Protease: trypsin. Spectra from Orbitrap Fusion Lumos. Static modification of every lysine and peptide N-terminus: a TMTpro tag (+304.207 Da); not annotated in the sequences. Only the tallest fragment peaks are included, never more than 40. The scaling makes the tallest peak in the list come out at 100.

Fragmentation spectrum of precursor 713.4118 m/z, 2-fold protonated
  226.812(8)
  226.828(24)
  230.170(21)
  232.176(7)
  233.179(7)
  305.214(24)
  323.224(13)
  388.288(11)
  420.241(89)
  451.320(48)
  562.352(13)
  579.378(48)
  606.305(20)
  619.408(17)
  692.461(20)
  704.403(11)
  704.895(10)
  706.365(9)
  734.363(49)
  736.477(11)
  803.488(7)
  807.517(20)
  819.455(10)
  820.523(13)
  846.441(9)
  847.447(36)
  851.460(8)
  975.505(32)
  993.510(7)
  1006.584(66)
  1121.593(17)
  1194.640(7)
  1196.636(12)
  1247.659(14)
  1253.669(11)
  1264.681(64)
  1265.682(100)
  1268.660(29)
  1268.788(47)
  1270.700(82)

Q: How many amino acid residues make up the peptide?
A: 7 residues long.

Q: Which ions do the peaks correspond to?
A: y1 at 451.320, y2 at 579.378, y3 at 692.461, y4 at 820.523, y6 at 1006.584, b1 at 420.241, b3 at 606.305, b4 at 734.363, b5 at 847.447, b6 at 975.505, y2-NH3 at 562.352, y4-NH3 at 803.488, a4 at 706.365, a5 at 819.455, prec-H2O++ at 704.403, prec-NH3++ at 704.895, tag ion at 305.214

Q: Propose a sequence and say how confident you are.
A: N[Deamidated]GEQIQK
P(correct): 0.99

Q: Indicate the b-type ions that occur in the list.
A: b1, b3, b4, b5 and b6.